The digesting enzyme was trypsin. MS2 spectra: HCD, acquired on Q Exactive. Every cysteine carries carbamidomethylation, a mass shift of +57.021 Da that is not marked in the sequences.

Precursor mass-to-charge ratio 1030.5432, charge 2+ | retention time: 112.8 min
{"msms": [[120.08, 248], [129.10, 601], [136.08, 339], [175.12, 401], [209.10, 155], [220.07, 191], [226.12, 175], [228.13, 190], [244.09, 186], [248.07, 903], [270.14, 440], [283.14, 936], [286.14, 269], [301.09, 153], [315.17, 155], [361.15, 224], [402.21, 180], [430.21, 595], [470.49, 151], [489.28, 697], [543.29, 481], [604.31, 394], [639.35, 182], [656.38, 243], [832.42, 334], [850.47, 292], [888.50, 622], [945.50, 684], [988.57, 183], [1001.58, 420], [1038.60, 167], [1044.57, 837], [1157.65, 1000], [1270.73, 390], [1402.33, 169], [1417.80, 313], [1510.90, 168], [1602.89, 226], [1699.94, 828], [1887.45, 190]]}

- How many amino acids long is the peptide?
  Length: 18 residues.

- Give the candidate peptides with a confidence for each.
  1. SCLPGQFIIVIIDDKGER, probability 99%

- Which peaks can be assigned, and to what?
  y1 (175.12); y4 (489.28); y5 (604.31); y7 (832.42); y8 (945.50); y9 (1044.57); y10 (1157.65); y11 (1270.73); y12 (1417.80); y14 (1602.89); b2 (248.07); b3 (361.15); a2 (220.07); int(PGQ) (283.14); int(KGE) (315.17); int(PGQF) (430.21); int(PGQFI) (543.29); int(PGQFII) (656.38); imm(F) (120.08)